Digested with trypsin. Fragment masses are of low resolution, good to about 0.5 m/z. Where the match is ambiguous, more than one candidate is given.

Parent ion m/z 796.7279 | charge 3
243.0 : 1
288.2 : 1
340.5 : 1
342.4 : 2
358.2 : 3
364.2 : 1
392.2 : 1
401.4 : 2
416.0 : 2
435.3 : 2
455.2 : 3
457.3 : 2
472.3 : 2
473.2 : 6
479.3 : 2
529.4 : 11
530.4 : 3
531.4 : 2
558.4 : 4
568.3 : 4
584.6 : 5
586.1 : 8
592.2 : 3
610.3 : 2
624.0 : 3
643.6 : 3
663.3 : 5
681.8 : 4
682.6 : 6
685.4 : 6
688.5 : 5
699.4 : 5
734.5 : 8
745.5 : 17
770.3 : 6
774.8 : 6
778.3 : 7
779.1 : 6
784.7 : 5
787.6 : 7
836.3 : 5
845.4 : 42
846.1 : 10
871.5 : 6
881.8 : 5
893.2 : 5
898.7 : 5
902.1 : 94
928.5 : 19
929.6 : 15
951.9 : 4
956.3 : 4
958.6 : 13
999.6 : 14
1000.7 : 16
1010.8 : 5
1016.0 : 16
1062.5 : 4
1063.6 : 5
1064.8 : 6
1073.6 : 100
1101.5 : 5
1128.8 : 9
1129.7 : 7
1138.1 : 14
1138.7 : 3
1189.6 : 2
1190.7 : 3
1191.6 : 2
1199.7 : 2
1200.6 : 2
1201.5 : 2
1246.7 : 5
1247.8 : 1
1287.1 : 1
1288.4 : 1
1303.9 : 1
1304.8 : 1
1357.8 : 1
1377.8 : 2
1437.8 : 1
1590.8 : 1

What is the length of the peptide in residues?
20 residues in total.

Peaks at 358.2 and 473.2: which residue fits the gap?
The step is 115.0; aspartate (D) has residue mass 115.0 and matches it.

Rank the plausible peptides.
IEDDILVTNEGYEVLTHYEK[Label:13C(6)15N(2)]
Match probability: 0.99

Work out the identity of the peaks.
685.4 y5
1189.6 y9
1246.7 y10
624.0 y10²⁺
688.5 y11²⁺
745.5 y12²⁺
845.4 y14²⁺
902.1 y15²⁺
958.6 y16²⁺
1016.0 y17²⁺
1073.6 y18²⁺
1138.1 y19²⁺
358.2 b3
473.2 b4
699.4 b6
1199.7 b11
681.8 b12²⁺
455.2 b4-H2O
568.3 b5-H2O
871.5 a8
1200.6 b11 13C
1247.8 y10 13C